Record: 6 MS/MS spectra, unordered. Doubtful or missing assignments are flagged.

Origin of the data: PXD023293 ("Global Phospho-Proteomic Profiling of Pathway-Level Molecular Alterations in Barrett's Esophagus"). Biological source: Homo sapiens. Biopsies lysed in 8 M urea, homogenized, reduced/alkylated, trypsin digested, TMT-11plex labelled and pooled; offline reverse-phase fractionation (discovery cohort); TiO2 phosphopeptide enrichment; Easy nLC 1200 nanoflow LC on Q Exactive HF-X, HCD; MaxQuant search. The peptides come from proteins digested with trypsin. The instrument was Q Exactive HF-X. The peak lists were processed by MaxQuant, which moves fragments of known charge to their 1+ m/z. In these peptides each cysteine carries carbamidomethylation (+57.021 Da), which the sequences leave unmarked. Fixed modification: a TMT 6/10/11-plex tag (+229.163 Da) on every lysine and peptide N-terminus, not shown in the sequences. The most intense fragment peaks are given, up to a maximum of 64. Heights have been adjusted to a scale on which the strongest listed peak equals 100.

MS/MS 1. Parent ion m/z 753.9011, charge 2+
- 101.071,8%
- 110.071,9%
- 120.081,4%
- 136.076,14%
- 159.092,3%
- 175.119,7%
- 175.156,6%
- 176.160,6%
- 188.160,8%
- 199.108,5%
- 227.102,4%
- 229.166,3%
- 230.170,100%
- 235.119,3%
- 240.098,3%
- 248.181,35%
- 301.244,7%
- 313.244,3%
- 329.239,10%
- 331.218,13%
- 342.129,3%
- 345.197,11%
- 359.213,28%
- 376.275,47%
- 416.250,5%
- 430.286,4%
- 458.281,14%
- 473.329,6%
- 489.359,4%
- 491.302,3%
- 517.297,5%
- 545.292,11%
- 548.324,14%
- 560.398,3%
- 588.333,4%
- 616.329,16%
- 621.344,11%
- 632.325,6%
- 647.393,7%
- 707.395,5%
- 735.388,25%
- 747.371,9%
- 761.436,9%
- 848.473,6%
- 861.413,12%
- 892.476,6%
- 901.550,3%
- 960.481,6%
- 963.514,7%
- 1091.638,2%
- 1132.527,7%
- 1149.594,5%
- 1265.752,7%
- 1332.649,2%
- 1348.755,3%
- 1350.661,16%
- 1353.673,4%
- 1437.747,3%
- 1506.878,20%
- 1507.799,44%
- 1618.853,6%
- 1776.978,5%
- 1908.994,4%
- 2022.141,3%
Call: no confident match
Measured neutral mass: 1505.788 Da

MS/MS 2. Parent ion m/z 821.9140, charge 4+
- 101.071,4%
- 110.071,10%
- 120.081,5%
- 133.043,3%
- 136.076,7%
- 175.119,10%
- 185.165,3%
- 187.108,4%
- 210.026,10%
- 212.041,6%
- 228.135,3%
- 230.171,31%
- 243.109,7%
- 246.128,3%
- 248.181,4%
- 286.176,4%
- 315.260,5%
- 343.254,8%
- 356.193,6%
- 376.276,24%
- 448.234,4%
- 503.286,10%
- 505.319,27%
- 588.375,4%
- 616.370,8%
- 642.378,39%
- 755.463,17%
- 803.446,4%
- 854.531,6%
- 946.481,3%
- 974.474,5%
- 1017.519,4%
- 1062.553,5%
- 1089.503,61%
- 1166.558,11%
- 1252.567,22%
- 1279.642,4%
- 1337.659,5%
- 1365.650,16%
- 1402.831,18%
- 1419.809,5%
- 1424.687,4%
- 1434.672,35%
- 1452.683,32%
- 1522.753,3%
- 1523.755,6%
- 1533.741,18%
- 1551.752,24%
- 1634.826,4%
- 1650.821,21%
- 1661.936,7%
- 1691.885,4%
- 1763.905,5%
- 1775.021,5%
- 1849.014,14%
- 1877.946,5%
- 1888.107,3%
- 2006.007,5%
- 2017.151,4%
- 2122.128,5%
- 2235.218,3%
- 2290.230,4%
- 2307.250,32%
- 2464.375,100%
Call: unidentified
Measured neutral mass: 3283.627 Da

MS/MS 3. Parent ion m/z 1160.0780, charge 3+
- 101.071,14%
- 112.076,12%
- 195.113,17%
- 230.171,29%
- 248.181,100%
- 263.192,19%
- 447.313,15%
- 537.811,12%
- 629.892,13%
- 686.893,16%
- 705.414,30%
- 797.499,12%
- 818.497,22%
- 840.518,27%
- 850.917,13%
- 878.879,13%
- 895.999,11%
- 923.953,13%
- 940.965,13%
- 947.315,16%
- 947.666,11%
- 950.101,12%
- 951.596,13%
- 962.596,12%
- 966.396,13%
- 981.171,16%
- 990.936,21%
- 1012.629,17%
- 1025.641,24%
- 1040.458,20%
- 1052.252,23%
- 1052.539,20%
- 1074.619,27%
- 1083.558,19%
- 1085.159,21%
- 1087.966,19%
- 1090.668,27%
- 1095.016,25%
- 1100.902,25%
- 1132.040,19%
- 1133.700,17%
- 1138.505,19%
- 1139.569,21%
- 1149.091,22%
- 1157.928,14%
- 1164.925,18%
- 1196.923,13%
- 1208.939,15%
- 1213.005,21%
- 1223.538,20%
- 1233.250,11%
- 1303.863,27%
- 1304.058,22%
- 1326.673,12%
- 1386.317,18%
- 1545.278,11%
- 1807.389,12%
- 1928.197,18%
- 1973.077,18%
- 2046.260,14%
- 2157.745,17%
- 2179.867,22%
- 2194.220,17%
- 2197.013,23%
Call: no reliable match
Measured neutral mass: 3477.212 Da

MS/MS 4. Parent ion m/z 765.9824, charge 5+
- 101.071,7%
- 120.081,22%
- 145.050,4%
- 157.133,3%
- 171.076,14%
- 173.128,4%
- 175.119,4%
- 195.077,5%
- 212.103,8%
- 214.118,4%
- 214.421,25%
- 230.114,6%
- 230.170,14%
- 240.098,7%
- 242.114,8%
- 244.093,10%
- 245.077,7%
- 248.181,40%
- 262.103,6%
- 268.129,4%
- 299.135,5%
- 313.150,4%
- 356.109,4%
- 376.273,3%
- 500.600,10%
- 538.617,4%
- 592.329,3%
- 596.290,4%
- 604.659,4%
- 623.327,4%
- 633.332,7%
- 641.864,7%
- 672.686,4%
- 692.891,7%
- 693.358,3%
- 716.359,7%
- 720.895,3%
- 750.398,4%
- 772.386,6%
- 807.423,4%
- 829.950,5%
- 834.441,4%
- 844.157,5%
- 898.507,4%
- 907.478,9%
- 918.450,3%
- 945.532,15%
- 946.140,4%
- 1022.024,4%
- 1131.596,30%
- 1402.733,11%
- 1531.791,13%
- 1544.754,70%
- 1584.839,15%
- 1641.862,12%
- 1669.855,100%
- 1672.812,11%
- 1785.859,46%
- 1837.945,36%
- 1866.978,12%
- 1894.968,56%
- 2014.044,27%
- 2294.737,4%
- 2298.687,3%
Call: no confident match
Measured neutral mass: 3824.876 Da

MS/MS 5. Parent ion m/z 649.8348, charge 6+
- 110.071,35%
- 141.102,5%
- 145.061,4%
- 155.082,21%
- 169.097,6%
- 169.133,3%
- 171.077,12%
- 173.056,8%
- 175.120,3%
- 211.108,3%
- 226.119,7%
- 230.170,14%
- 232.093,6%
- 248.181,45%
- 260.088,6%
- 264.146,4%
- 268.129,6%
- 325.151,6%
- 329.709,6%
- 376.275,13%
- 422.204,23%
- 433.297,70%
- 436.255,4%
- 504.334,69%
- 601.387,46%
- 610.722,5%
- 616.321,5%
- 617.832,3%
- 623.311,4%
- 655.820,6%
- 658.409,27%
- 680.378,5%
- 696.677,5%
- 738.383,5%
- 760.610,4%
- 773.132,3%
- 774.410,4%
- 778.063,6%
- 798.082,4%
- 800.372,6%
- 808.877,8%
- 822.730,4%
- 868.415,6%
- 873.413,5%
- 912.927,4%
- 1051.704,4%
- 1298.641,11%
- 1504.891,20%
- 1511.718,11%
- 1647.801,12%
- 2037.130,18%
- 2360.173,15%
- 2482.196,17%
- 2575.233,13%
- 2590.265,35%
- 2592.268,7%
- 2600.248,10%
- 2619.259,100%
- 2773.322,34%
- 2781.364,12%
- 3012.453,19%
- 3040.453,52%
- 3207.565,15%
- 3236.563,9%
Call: none found
Measured neutral mass: 3892.965 Da

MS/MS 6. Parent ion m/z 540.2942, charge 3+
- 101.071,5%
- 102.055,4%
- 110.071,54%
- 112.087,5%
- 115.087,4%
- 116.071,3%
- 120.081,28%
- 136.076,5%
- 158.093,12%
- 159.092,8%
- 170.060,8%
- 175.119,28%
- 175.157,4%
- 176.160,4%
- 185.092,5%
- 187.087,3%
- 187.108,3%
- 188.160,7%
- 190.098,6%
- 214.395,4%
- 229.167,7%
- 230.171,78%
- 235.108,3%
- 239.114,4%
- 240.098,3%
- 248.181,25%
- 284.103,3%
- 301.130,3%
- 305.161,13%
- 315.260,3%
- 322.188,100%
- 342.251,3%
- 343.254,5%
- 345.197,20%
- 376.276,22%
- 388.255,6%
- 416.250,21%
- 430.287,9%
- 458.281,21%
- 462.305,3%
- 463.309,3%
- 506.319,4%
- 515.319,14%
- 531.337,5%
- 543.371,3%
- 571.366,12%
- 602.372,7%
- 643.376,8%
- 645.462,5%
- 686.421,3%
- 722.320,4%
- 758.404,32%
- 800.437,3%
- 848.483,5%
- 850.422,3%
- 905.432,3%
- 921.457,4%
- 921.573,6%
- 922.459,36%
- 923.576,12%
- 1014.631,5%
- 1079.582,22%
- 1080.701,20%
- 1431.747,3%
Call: none found
Measured neutral mass: 1617.861 Da